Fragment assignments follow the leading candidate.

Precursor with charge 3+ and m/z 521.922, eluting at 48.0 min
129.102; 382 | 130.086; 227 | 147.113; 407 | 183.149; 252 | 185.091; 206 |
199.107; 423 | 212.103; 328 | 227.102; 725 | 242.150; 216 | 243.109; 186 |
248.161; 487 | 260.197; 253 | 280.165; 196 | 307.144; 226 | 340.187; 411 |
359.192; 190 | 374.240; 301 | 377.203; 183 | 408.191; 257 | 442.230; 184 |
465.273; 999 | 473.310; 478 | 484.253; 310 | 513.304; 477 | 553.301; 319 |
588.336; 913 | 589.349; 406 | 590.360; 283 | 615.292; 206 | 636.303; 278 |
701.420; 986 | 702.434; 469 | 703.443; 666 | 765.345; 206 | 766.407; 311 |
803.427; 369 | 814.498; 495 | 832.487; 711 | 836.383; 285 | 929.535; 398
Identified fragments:
129.102 y1-H2O
130.086 y1-NH3
147.113 y1
242.150 b2
307.144 y2
408.191 y3
484.253 b4
615.292 b5
636.303 y5
765.345 y6
836.383 y7
Peptide candidates:
1. LQNQMLAELDTC(cam)K (99%)
Modified residues: carbamidomethylation on C12 | Elemental formula: C64H110N18O23S2 | Calculated monoisotopic mass: 1562.7433 Da | Share of listed intensity explained: 19% | Backbone bonds with an ion: 9 of 12 | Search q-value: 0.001 | From protein: EMILIN-2 (Emilin2, Q8K482) | Residues: 676-688

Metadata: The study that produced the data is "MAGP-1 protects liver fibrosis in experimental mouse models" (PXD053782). The origin of the sample is Mus musculus. Experimental condition: material: liver extracellular matrix scaffold; genotype: wild type (Mfap2+/+ littermate); treatment: carbon tetrachloride (CCl4) injection; time: 8 weeks of CCl4; extract: decellularized insoluble matrix, in-solution digest. Digestion: trypsin. Measured on LTQ Orbitrap Elite (HCD).